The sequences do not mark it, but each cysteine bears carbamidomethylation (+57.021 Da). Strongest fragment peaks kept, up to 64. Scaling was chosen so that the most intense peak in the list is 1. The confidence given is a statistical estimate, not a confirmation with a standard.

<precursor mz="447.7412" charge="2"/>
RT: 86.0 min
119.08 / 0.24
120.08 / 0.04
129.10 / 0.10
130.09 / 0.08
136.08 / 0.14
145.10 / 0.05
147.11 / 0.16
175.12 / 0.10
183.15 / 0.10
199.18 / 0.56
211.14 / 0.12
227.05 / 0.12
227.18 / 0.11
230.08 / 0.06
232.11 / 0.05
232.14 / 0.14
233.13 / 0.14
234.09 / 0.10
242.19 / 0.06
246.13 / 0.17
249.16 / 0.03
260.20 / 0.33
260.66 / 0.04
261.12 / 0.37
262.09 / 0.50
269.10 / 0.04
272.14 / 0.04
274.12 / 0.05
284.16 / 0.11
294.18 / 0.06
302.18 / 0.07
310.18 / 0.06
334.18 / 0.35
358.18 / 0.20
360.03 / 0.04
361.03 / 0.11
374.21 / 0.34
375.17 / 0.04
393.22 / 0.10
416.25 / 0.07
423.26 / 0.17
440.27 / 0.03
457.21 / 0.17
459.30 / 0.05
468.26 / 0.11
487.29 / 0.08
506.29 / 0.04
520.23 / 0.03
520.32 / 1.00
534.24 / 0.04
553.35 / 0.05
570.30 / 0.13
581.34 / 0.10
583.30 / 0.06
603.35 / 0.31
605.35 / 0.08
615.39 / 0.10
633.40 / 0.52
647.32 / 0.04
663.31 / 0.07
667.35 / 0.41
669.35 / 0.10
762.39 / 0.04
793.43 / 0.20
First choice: TCLPYLK
Probability correct: 99%
Molecular formula: C41H67N9O11S | Share of listed intensity explained: 41% | Backbone bonds with an ion: 6 of 6 | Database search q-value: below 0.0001 | Measured neutral mass: 893.468 Da | Order not shown by the fragments: none
Peak labels: 129.10 -> y(1)-H2O, 130.09 -> y(1)-NH3, 136.08 -> immonium Y, 147.11 -> y(1), 234.09 -> a(2), 242.19 -> y(2)-H2O, 260.20 -> y(2), 260.66 -> y(4)++, 262.09 -> b(2), 374.21 -> int. LPY, 375.17 -> b(3), 423.26 -> y(3), 487.29 -> int. LPYL, 520.32 -> y(4), 534.24 -> int. CLPY, 633.40 -> y(5), 793.43 -> y(6)

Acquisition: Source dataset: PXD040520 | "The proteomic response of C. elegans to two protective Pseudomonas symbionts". Organism: Caenorhabditis elegans. Sample conditions: material: whole body; genotype: wild type; treatment: Pseudomonas lurida MYb11; time: 12 h post L4 (young adult); medium: peptone-free medium plates. Proteins were subjected to digestion with trypsin. Note that the data were acquired on Orbitrap Fusion Lumos with HCD fragmentation.